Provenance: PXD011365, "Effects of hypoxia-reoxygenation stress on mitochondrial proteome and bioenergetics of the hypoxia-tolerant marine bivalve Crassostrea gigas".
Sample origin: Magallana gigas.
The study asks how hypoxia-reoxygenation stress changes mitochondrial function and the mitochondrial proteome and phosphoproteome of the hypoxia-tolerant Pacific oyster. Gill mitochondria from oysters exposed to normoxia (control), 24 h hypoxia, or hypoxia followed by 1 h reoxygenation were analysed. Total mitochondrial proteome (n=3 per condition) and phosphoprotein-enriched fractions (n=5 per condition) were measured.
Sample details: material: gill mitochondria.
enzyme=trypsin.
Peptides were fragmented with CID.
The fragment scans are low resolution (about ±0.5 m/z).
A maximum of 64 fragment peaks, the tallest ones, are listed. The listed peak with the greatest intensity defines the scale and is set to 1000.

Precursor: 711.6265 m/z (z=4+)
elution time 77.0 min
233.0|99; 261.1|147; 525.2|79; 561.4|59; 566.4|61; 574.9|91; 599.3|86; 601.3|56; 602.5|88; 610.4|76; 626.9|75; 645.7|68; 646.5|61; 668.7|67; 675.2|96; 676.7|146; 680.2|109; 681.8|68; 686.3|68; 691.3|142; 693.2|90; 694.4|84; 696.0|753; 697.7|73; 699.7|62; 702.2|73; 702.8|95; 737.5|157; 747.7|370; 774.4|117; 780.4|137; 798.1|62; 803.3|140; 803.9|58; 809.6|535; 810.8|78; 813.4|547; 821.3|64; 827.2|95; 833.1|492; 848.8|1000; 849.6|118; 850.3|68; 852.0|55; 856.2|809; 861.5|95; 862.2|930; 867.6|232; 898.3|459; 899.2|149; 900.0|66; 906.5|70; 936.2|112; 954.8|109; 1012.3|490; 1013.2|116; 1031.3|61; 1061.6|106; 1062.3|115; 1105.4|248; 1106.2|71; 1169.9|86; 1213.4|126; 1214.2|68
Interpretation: M[+15.9949]LSASESVDLVAMAAVMYIKDKLVSR
Match probability: 0.99
Other contenders: none close
Mods: oxidation on M1
Elemental formula: C123H211N31O39S3
Share of listed intensity explained: 60%
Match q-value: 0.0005
Neutral mass: 2842.477 Da
Stretches of unproven order: M1-L2, Y18-D21, K22-R26
Peak annotations:
ion	m/z
a2	233.0
b2	261.1
y9^2+	561.4
b11^2+	574.9
y16^3+	599.3
y5	602.5
y10^2+	626.9
y18^3+	675.2
y11^2+	676.7
y13^2+	747.7
y21^3+	780.4
b8-18 or y22-18^3+	803.3
y14-18^2+	803.9
y22^3+	809.6
y14^2+	813.4
b8	821.3
y23^3+	833.1
y15^2+	848.8
b17^2+	862.2
y16^2+	898.3
b9	936.2
y17^2+	954.8
y18^2+	1012.3
b10-18	1031.3
y19^2+	1061.6
y20^2+	1105.4
y21^2+	1169.9
y22^2+	1213.4